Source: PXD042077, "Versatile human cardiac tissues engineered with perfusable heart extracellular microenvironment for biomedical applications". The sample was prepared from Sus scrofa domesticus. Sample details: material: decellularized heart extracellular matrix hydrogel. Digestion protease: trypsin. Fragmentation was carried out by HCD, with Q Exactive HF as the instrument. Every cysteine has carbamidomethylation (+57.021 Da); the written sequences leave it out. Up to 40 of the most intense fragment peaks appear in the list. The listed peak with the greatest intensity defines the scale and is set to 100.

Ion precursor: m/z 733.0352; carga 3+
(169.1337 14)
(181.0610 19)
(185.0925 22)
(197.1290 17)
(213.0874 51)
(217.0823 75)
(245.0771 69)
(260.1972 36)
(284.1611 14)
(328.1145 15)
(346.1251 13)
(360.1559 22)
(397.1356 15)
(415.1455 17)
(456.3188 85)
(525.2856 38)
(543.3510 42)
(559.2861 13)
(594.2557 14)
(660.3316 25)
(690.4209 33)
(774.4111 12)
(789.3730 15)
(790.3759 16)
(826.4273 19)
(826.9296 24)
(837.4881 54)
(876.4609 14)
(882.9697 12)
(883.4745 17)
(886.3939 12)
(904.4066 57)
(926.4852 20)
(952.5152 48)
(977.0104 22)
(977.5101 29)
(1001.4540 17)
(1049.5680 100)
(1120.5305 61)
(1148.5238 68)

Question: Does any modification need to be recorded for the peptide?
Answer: Nope.

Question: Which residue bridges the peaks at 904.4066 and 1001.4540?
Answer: A residue mass of 97.0528, that of proline (P), matches the observed gap of 97.0474.

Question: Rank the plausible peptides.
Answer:
1. DETSLSRDPFPDFFSPVLK 0.99

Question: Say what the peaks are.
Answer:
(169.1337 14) internal PV-CO
(181.0610 19) unknown
(185.0925 22) internal SP
(197.1290 17) internal PV
(213.0874 51) internal DP
(217.0823 75) a2
(245.0771 69) b2
(260.1972 36) y2
(284.1611 14) internal SPV
(328.1145 15) b3-H2O
(346.1251 13) b3
(360.1559 22) internal DPF
(397.1356 15) unknown
(415.1455 17) b4-H2O
(456.3188 85) y4
(525.2856 38) y9++
(543.3510 42) y5
(559.2861 13) unknown
(594.2557 14) internal PDFFS
(660.3316 25) unknown
(690.4209 33) y6
(774.4111 12) unknown
(789.3730 15) b7
(790.3759 16) unknown
(826.4273 19) y14++
(826.9296 24) y14++ M+1
(837.4881 54) y7
(876.4609 14) unknown
(882.9697 12) y15++
(883.4745 17) y15++ M+1
(886.3939 12) b8-H2O
(904.4066 57) b8
(926.4852 20) y16++
(952.5152 48) y8
(977.0104 22) y17++
(977.5101 29) y17++ M+1
(1001.4540 17) b9
(1049.5680 100) y9
(1120.5305 61) a10
(1148.5238 68) b10